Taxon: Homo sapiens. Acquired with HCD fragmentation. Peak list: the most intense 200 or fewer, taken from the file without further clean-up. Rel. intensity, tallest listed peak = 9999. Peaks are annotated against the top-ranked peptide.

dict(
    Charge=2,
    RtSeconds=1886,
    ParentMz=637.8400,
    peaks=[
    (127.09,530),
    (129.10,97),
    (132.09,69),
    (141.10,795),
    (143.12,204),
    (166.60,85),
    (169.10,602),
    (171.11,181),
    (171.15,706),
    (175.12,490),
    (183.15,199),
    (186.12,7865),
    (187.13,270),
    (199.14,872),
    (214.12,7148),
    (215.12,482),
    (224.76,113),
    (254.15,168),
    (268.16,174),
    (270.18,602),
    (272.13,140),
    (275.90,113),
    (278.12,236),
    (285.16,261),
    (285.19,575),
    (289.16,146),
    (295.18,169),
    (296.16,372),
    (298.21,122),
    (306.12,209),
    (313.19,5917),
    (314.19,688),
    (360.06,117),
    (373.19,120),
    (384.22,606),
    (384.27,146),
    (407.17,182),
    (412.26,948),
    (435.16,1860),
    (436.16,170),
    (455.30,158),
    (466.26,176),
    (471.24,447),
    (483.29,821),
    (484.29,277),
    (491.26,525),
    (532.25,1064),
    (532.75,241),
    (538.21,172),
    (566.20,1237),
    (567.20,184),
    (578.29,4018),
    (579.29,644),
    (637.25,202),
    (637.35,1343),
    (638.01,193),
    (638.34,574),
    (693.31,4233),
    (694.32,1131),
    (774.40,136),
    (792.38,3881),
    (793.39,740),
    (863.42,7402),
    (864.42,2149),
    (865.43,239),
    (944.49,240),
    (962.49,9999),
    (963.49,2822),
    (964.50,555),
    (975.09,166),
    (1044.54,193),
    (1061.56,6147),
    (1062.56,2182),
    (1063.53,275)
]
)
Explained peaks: y(1) (175.12) | y(2) (289.16) | y(4) (491.26) | y(5) (578.29) | y(6) (693.31) | y(7) (792.38) | y(8) (863.42) | y(9) (962.49) | y(10) (1061.56) | b(2) (214.12) | b(3) (313.19) | b(4) (412.26) | b(5) (483.29) | y(2)-NH3 (272.13) | y(3)-NH3 (373.19) | y(9)-H2O (944.49) | y(10)-NH3 (1044.54) | b(3)-H2O (295.18) | b(3)-NH3 (296.16) | b(5)-NH3 (466.26) | a(2) (186.12) | a(3) (285.19) | a(5) (455.30) | internal VA-CO (143.12) | internal VA (171.11) | internal VV-CO (171.15) | internal VV (199.14) | internal VVA (270.18) | internal VVV (298.21) | a(2) iso1 (187.13) | b(2) iso1 (215.12) | b(3) iso1 (314.19) | b(5) iso1 (484.29) | y(5) iso1 (579.29) | y(6) iso1 (694.32) | y(7) iso1 (793.39) | y(8) iso1 (864.42) | y(8) iso2 (865.43) | y(9) iso1 (963.49) | y(9) iso2 (964.50) | y(10) iso1 (1062.56)
What it could be:
1) NVVVAVDSTTNR | 99%
Formula: C52H91N17O20
Calculated monoisotopic mass: 1273.6626 Da
Mass error: +2.2 ppm
Residues whose order the peaks leave open: N1-V2